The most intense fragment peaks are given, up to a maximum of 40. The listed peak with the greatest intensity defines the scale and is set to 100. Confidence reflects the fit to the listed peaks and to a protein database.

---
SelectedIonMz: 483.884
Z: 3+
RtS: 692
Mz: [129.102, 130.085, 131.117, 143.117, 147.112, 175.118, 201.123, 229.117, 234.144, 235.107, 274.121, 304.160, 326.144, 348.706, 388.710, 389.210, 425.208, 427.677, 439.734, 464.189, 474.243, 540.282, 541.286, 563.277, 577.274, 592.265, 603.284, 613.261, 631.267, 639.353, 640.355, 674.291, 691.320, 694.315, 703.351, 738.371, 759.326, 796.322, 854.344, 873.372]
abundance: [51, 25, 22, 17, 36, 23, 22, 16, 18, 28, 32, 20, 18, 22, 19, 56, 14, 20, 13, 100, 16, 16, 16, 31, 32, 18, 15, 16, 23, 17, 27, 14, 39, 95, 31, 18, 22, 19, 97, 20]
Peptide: DERETQNIC(cam)ER, near certain, 99%
Modified residues: carbamidomethylation on C9; Elemental formula: C55H92N20O24S; Monoisotopic mass: 1448.6314 Da; Explained intensity: 28%
Peaks accounted for: 464.189 y3, 691.320 y5, 577.274 y4, 175.118 y1, 631.267 b5, 759.326 b6, 304.160 y2, 873.372 b7, 613.261 b5-H2O, 603.284 y9 2+, 674.291 y5-NH3

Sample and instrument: Organism: Caenorhabditis elegans. Recorded for this sample: material: embryos; treatment: heat stress (26 °C); extract: GFP-Trap immunoprecipitation. enzyme=trypsin. Recorded with HCD fragmentation (instrument: Orbitrap Exploris 480).